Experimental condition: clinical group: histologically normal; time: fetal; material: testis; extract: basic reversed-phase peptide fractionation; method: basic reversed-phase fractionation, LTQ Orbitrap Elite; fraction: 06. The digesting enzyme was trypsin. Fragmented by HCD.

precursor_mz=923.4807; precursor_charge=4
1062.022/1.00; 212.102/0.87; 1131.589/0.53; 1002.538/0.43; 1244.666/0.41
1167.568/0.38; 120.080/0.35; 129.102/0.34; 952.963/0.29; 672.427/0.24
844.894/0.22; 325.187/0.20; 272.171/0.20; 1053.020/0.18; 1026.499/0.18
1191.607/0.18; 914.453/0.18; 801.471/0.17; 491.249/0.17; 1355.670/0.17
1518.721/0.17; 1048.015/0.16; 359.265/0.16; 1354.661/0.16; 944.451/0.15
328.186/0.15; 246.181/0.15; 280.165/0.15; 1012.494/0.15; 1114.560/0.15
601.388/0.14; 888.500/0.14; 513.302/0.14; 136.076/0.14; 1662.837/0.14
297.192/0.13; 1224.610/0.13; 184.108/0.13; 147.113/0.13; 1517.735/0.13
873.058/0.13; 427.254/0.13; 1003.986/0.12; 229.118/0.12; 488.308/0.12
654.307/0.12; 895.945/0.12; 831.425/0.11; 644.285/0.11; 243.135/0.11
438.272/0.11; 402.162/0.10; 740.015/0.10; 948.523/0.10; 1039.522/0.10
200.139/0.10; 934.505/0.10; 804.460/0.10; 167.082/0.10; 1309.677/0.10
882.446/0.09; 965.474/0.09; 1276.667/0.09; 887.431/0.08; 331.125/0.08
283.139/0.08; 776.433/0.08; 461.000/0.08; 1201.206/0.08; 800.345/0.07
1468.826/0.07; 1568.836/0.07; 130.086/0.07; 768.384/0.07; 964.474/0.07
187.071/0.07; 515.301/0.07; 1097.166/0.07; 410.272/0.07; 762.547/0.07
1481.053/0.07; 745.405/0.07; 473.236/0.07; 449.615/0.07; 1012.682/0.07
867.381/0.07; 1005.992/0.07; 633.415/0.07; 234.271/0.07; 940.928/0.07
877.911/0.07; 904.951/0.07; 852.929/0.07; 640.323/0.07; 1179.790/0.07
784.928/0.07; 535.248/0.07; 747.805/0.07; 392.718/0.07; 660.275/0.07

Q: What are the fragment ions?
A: [(147.11, "y1 +K"), (246.18, "y2 +V"), (359.27, "y3 +L"), (488.31, "y4 +E"), (601.39, "y5 +L"), (672.43, "y6 +A"), (801.47, "y7 +E"), (888.50, "y8 +S"), (1002.54, "y9 +N"), (1131.59, "y10 +E"), (1244.67, "y11 +L"), (1568.84, "y14 +PNI"), (784.93, "y14(2+)"), (513.30, "b5"), (804.46, "b7 +KY"), (1276.67, "b12"), (745.41, "b14(2+) +NV"), (831.43, "b16(2+) +GD"), (895.95, "b17(2+) +E"), (952.96, "b19(2+) +GG"), (1026.50, "b20(2+) +F"), (1062.02, "b21(2+) +A"), (1167.57, "b23(2+) +PN"), (130.09, "y1-17"), (1114.56, "y10-17"), (887.43, "b17-17(2+)"), (944.45, "b19-17(2+)"), (1053.02, "b21-18(2+)"), (129.10, "a2"), (184.11, "int. PN-28"), (187.07, "int. DA"), (212.10, "int. PN"), (243.14, "int. LE"), (283.14, "int. APN"), (325.19, "int. PNI"), (331.13, "int. ENS"), (402.16, "int. DATN"), (427.25, "int. ALEL"), (438.27, "int. PNIL"), (120.08, "Imm-F"), (136.08, "Imm-Y")]

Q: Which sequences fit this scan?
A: GVIKDKYGKDATNVGDEGGFAPNILENSEALELVK
Probability correct: 99%

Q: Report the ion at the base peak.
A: mz=1062.022; ion=b21(2+); description=the first 21 residues (GVIKDKYGKDATNVGDEGGFA), charge 2+

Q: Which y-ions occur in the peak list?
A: y1, y2, y3, y4, y5, y6, y7, y8, y9, y10, y11 and y14.

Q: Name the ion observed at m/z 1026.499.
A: m/z 1026.499: b20(2+), the first 20 residues (GVIKDKYGKDATNVGDEGGF), charge 2+.

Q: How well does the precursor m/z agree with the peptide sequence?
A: The error is +4.0 ppm relative to the theoretical m/z of 923.4770.